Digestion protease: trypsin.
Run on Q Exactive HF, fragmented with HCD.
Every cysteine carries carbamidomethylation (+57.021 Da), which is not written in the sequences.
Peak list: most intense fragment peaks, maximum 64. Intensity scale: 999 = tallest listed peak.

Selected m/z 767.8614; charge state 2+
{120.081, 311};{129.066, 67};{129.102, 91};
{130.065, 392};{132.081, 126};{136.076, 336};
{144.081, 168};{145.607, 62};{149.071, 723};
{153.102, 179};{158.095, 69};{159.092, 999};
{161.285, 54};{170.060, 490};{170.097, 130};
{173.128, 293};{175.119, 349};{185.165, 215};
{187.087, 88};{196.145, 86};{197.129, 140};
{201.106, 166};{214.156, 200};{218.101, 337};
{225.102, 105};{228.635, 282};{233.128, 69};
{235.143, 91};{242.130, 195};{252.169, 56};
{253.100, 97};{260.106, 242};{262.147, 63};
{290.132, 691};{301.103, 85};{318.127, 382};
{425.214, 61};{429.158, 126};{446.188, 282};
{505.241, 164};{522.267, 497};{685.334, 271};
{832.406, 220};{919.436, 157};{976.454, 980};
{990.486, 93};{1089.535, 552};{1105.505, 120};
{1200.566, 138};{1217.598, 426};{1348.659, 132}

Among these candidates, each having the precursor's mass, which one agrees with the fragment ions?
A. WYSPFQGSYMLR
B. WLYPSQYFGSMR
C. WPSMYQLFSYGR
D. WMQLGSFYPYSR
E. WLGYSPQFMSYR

D
b and y ions matched in the spectrum: 2 for A, 2 for B, 2 for C, 13 for D and 4 for E.

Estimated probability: 0.99
Assignments: 175.12 -> y1+, 262.15 -> y2+, 425.21 -> y3+, 522.27 -> y4+, 685.33 -> y5+, 832.41 -> y6+, 919.44 -> y7+, 976.45 -> y8+, 1089.54 -> y9+, 1217.60 -> y10+, 1348.66 -> y11+, 318.13 -> b2+, 446.19 -> b3+, 158.10 -> y1-NH3+, 505.24 -> y4-NH3+, 1200.57 -> y10-NH3+, 429.16 -> b3-NH3+, 290.13 -> a2+, 260.11 -> int. MQ, 120.08 -> imm. F, 136.08 -> imm. Y, 159.09 -> imm. W